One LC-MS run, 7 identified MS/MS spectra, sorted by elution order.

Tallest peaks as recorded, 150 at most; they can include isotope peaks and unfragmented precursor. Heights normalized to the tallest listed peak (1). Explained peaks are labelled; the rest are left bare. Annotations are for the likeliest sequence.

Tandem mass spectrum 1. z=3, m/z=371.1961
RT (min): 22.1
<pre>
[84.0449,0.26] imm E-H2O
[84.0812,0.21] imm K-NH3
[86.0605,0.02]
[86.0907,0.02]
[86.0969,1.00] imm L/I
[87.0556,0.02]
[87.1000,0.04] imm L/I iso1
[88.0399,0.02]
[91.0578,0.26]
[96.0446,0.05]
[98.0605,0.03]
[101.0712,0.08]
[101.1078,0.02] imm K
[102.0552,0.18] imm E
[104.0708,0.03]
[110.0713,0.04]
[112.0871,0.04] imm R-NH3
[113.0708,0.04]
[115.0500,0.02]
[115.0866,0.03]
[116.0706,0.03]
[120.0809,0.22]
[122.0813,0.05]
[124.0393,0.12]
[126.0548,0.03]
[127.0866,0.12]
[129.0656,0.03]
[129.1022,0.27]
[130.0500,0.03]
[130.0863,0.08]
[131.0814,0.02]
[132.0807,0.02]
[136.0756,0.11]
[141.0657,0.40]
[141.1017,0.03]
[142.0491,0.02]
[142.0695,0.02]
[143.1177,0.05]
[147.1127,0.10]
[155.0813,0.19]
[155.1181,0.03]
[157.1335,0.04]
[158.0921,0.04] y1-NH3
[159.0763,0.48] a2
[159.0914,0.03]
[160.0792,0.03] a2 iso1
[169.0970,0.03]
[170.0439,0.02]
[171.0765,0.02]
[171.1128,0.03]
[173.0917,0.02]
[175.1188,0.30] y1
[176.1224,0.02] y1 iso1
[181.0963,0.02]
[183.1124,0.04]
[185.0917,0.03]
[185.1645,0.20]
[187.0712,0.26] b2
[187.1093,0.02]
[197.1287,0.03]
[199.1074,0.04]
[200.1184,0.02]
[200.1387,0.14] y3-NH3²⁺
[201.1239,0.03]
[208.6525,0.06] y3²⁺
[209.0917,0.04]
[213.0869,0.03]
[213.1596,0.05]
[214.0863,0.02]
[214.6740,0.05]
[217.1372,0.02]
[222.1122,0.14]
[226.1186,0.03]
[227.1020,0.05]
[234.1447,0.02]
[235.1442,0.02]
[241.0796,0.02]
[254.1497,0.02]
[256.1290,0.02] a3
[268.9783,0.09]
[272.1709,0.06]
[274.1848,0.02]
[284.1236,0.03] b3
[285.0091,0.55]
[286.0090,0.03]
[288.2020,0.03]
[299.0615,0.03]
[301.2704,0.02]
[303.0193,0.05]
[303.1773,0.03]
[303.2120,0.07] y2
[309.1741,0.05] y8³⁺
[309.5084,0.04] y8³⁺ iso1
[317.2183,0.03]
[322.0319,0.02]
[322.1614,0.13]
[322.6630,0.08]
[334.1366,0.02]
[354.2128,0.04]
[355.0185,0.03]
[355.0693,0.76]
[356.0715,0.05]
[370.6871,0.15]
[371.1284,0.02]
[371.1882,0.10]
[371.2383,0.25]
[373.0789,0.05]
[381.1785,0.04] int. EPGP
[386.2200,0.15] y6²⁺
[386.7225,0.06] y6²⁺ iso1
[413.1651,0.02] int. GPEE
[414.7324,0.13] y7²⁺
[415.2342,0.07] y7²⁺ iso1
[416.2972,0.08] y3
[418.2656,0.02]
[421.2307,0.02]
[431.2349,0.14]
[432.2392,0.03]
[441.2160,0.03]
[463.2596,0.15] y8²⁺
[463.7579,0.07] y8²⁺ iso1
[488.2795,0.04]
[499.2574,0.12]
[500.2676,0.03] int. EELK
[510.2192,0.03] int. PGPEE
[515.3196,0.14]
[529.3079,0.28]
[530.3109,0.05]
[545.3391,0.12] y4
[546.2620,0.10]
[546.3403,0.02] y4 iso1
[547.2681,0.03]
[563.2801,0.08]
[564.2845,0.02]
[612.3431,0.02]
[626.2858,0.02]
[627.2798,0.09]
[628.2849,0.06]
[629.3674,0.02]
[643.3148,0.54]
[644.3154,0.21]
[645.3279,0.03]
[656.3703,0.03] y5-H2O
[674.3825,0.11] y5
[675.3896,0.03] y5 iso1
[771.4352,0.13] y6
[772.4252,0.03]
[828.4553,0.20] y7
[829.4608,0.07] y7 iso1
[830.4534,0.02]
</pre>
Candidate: GEPGPEELKR, probability 0.99

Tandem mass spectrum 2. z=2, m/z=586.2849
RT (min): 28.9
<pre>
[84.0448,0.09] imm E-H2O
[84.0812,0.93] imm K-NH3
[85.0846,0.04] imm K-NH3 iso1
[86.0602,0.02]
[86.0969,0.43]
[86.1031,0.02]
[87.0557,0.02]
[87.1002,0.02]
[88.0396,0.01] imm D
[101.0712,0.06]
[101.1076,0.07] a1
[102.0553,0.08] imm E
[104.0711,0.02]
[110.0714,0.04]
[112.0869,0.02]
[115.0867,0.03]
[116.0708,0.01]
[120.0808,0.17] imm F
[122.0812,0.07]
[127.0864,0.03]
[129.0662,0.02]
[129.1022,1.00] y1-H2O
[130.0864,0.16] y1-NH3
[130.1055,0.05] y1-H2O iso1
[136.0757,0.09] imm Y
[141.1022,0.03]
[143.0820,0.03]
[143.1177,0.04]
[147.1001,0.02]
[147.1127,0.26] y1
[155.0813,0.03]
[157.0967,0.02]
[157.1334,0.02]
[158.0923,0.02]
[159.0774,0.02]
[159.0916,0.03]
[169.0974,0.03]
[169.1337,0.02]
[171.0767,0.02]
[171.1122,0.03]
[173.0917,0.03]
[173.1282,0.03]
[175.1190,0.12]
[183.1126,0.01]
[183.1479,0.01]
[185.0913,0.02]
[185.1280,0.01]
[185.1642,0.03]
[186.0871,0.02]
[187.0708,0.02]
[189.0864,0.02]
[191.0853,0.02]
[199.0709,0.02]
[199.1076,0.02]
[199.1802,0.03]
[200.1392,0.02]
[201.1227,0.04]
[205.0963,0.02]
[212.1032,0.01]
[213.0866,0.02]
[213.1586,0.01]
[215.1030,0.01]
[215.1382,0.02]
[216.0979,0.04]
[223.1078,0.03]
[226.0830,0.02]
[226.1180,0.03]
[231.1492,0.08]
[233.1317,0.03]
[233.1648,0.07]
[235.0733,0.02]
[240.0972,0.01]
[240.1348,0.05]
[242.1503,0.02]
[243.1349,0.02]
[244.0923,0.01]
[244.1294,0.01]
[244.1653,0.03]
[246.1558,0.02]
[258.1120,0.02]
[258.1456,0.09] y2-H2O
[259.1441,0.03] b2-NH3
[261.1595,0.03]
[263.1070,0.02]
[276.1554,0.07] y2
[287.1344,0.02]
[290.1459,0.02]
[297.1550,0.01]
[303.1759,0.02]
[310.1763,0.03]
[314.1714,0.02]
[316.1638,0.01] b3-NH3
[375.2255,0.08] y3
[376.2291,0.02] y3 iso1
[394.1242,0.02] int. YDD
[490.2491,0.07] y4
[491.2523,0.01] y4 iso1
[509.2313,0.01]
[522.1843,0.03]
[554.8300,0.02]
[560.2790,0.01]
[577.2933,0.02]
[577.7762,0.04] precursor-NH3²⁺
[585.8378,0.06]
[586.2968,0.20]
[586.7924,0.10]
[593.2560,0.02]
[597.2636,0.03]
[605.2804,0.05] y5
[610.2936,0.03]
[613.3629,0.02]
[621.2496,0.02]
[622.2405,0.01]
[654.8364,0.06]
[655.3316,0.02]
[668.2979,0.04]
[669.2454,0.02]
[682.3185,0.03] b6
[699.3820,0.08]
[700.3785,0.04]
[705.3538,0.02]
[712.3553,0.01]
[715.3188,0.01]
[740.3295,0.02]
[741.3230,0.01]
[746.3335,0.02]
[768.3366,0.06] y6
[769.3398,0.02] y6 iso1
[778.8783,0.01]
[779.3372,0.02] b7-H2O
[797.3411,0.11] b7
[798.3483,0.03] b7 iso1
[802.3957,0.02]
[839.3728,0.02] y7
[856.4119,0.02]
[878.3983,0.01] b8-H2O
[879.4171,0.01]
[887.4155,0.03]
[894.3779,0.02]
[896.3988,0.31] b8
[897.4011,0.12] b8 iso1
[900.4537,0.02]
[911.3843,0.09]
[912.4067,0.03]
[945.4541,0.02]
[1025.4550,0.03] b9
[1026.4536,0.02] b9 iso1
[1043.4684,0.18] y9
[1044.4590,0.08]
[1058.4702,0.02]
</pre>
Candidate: KFGAYDDVEK, probability 0.99

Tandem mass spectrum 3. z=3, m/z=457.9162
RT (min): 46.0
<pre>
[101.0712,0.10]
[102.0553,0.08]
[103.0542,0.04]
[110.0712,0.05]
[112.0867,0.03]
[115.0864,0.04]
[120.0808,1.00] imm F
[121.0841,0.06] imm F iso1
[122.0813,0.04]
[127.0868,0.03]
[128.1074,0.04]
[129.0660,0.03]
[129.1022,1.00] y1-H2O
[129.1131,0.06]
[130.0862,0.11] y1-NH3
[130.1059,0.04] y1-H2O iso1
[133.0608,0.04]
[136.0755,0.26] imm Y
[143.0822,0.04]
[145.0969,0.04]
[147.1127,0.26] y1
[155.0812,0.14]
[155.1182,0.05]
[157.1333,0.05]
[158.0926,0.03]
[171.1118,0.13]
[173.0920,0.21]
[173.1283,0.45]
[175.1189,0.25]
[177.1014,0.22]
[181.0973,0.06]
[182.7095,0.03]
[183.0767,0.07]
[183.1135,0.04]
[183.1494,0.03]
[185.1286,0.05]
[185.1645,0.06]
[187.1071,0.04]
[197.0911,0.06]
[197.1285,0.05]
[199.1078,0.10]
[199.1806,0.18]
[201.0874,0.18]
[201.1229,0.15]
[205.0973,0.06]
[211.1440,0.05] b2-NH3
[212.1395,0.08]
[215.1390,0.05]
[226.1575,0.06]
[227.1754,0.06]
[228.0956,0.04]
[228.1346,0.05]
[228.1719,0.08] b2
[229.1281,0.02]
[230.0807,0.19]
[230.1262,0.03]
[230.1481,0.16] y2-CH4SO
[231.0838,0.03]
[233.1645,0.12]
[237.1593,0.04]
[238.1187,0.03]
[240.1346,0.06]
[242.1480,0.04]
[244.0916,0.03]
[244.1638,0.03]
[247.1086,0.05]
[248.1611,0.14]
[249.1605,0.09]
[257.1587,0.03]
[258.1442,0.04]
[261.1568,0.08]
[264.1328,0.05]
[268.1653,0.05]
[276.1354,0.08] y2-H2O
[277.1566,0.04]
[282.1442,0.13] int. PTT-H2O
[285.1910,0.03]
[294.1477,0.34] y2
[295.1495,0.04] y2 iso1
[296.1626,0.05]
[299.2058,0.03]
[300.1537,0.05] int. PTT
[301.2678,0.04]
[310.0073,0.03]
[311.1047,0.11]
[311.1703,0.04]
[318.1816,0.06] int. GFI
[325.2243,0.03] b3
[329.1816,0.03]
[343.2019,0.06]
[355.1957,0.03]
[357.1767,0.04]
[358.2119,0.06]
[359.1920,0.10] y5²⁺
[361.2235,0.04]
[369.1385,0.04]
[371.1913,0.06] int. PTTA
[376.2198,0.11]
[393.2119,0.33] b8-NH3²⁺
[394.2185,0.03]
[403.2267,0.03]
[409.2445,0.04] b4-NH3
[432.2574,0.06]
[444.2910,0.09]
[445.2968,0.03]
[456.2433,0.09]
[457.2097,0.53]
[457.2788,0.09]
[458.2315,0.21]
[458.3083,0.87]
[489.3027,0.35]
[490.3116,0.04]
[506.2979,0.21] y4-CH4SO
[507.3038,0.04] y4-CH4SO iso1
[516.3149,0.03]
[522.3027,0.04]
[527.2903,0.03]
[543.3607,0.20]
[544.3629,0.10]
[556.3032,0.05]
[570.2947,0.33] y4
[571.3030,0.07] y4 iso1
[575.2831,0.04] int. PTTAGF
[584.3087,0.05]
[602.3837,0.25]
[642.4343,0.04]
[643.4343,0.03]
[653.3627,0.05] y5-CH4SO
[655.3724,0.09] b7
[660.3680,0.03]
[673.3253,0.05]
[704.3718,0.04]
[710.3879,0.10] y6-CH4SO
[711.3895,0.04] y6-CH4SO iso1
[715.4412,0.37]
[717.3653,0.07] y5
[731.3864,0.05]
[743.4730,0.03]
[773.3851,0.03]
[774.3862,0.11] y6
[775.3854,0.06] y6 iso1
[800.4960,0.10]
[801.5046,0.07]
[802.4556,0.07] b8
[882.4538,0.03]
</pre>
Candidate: VKPTTAGFIYM[+15.9949]K, probability 0.99

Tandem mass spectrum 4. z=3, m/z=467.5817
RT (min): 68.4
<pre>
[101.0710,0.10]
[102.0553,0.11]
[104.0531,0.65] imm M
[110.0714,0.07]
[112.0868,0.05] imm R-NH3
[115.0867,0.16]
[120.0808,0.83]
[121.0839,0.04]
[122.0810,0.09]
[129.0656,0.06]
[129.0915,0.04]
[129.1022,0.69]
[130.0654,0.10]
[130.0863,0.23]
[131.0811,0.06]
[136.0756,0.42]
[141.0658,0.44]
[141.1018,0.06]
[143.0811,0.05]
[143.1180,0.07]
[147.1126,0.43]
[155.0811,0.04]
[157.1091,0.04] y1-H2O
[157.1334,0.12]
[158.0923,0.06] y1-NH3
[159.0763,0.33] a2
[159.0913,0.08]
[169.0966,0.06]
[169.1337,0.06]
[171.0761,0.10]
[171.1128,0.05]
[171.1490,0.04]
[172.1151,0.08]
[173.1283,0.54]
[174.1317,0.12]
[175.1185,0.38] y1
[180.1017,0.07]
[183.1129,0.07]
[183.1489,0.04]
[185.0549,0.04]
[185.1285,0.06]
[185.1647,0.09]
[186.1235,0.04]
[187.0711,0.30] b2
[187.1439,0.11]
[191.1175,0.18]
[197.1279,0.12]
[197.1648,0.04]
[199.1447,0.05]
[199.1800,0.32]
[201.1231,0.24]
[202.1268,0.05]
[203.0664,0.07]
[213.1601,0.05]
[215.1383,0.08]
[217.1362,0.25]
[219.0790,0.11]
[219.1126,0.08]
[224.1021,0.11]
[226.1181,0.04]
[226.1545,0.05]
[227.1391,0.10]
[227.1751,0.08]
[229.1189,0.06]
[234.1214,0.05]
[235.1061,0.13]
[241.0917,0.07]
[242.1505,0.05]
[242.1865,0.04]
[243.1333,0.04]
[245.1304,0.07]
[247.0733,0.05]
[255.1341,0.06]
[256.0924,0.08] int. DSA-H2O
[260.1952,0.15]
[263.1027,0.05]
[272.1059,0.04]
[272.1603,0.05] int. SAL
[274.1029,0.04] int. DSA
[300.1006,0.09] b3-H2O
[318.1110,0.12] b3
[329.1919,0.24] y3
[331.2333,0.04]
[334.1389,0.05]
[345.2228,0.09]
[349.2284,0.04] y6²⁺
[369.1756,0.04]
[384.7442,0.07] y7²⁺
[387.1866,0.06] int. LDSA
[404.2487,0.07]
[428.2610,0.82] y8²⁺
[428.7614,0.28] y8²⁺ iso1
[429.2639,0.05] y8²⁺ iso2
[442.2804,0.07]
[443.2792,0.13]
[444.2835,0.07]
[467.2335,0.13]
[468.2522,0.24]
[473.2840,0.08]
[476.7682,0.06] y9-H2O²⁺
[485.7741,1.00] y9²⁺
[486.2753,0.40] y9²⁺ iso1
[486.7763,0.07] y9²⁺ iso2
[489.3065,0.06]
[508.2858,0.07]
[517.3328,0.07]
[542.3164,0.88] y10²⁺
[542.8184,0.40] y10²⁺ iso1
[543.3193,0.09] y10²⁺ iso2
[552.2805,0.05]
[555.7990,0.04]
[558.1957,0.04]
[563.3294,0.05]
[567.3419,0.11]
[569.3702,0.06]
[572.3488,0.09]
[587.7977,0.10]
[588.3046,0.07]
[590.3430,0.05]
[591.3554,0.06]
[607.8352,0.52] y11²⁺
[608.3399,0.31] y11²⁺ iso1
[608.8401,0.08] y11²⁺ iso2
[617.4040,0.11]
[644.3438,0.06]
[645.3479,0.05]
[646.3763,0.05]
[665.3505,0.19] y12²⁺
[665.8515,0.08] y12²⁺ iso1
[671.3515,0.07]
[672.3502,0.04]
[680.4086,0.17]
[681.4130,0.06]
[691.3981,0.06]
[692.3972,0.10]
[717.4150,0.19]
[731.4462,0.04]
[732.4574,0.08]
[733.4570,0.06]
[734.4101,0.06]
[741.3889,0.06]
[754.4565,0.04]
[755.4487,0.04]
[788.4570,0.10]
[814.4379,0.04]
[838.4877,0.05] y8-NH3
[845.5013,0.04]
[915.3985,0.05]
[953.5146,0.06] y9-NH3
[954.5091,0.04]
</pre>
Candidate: ADMLDSALVRPGR, probability 0.99

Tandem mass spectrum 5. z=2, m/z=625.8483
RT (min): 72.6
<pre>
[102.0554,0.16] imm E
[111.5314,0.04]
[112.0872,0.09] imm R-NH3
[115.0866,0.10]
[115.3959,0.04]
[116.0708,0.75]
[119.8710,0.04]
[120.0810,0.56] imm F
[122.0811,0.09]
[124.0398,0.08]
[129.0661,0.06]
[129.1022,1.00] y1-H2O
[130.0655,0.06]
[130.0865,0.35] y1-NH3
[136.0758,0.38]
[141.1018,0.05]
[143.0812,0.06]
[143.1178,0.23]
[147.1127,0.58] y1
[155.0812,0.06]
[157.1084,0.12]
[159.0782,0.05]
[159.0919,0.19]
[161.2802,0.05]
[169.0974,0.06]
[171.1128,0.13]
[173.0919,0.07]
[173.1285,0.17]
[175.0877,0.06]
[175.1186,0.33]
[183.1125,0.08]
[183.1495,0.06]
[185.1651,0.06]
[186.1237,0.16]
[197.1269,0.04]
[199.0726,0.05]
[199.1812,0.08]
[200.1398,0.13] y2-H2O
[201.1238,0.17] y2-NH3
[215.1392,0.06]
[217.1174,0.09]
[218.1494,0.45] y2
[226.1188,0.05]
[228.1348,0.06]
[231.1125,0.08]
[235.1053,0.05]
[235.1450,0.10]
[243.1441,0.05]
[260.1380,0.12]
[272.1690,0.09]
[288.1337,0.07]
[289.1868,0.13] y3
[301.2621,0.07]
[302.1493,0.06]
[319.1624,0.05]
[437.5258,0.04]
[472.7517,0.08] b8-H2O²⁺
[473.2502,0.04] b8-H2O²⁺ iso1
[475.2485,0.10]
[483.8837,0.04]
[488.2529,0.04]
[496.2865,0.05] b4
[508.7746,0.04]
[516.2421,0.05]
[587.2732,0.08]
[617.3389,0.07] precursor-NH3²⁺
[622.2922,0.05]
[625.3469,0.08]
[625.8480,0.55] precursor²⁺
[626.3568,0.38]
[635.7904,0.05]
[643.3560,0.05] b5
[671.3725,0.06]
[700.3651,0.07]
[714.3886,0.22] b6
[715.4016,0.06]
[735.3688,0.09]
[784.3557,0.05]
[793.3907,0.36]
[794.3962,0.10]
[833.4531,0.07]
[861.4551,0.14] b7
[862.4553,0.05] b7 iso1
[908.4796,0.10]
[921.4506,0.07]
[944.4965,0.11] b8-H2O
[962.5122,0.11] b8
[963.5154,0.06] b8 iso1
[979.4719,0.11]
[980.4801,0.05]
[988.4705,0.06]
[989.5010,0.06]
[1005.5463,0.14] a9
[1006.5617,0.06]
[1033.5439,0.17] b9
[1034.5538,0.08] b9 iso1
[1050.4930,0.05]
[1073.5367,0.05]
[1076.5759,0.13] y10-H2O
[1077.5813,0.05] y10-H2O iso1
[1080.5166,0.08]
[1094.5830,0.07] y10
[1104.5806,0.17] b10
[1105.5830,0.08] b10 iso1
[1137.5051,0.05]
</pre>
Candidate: RPLEFAFTAAK, probability 0.99

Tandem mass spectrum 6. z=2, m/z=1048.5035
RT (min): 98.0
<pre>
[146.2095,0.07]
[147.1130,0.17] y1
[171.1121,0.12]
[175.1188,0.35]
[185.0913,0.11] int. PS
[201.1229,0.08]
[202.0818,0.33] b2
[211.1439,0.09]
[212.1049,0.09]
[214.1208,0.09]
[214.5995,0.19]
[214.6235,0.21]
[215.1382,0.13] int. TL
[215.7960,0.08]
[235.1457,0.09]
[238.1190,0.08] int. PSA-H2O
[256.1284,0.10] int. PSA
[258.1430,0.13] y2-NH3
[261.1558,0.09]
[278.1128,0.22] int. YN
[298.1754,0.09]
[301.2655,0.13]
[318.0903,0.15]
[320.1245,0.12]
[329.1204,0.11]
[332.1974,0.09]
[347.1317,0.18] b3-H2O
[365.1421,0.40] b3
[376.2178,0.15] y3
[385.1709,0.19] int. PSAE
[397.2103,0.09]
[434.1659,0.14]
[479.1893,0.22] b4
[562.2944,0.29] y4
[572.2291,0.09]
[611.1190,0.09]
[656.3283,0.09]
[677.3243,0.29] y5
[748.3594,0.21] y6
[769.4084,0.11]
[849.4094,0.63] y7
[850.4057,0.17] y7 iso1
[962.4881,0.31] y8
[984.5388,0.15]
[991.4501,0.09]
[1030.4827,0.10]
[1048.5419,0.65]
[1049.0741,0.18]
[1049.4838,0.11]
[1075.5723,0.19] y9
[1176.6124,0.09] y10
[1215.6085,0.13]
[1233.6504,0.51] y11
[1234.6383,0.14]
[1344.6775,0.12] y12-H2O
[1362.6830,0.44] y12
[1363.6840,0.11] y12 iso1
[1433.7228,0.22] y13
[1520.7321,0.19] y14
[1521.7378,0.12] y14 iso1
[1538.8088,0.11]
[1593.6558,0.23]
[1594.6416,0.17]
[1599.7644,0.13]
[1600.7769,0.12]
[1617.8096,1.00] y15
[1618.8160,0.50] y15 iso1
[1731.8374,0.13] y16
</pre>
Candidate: NSYNPSAEGTLITADWTQK, probability 0.99

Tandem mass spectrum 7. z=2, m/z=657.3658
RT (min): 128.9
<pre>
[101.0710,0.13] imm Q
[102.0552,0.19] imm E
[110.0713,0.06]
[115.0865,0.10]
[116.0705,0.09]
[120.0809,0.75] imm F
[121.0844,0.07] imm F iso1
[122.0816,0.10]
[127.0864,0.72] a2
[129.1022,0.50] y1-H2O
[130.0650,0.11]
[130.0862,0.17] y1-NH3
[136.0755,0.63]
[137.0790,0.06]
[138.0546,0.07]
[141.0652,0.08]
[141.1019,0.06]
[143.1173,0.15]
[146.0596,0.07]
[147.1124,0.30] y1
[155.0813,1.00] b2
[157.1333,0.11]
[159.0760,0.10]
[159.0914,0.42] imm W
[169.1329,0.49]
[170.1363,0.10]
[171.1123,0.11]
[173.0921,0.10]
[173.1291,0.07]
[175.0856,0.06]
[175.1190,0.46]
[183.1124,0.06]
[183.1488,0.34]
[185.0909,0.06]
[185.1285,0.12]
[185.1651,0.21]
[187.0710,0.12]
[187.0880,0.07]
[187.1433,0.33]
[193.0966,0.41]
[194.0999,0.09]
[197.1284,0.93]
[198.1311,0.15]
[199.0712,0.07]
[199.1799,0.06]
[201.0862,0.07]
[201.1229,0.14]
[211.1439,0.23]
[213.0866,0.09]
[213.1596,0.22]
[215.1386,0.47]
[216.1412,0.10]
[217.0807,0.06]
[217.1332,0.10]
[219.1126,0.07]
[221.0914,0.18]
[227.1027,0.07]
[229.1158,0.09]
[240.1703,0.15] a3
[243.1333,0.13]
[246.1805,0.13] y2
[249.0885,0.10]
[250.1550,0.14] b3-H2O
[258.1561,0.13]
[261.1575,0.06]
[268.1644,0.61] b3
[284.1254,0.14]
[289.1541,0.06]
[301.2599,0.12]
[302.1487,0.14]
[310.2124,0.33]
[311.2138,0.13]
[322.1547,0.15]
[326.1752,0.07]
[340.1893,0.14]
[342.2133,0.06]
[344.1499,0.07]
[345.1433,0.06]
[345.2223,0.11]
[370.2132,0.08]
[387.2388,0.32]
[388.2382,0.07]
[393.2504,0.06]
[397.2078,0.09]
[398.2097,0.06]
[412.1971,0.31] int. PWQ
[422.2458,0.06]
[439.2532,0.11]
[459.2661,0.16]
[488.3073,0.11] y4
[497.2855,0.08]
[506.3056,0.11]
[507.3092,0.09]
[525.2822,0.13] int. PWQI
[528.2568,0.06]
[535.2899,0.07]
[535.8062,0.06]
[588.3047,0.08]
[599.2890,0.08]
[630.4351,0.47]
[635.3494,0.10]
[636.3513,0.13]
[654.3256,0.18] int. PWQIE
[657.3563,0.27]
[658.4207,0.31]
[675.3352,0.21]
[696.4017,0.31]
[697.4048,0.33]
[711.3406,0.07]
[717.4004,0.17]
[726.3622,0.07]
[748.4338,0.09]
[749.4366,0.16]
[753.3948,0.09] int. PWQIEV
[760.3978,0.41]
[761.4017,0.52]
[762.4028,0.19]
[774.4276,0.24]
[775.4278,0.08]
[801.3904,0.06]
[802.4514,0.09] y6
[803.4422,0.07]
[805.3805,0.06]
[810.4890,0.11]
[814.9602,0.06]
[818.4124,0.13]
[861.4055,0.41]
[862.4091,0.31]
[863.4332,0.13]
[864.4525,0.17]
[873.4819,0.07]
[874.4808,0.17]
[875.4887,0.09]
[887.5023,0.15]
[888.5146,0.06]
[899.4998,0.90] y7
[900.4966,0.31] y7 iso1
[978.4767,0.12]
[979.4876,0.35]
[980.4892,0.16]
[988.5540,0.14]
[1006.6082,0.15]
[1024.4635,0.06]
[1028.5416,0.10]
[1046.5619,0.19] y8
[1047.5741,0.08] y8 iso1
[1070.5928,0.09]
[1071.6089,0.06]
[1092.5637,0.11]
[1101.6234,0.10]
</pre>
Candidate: GPLFPWQIEVK, probability 0.99
Further peaks fit a co-eluting peptide: GYIDDLEFALR, charge 2, m/z 656.33; its peaks: y1 175.1190, b2 221.0914, y4 506.3056, y5 635.3494, y6 748.4338, b9 1024.4635

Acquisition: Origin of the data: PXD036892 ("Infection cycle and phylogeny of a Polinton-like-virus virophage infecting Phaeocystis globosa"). Sample details: method: Q Exactive HF. Digestion enzyme: trypsin. These are HCD spectra.